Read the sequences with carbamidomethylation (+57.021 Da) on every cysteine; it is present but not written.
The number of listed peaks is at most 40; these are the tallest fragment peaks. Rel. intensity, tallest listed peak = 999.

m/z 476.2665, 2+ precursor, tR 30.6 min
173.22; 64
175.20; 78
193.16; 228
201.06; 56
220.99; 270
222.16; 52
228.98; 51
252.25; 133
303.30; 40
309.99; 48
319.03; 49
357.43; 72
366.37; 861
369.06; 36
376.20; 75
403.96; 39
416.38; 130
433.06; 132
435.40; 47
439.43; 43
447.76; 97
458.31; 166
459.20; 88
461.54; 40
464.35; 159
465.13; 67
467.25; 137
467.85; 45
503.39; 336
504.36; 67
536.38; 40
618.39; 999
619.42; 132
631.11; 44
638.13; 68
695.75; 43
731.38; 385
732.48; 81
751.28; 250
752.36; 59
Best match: GYIDSLKR - secure
Modified residues: none
Elemental formula: C42H70N12O13
Calculated mass: 950.5185 Da
Error: -0.1 ppm
Explained intensity: 69%
Source protein: Keratin, type II cytoskeletal 2 epidermal (KRT2, P35908)
Order taken from the database: none
Fragment ions: 618.39 = y5, 366.37 = y6^2+, 731.38 = y6, 503.39 = y4, 220.99 = b2, 193.16 = a2, 467.25 = p-H2O^2+, 252.25 = y4^2+, 619.42 = y5 13C, 416.38 = y3, 447.76 = y7^2+, 732.48 = y6 13C, 175.20 = y1, 504.36 = y4 13C, 303.30 = y2, 536.38 = b5

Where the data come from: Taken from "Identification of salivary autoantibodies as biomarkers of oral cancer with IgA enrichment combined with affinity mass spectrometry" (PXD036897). Organism: Homo sapiens. Enzyme: trypsin. Spectra were recorded on LTQ Orbitrap XL using CID fragmentation. Expect fragment mass errors of up to 0.5 m/z.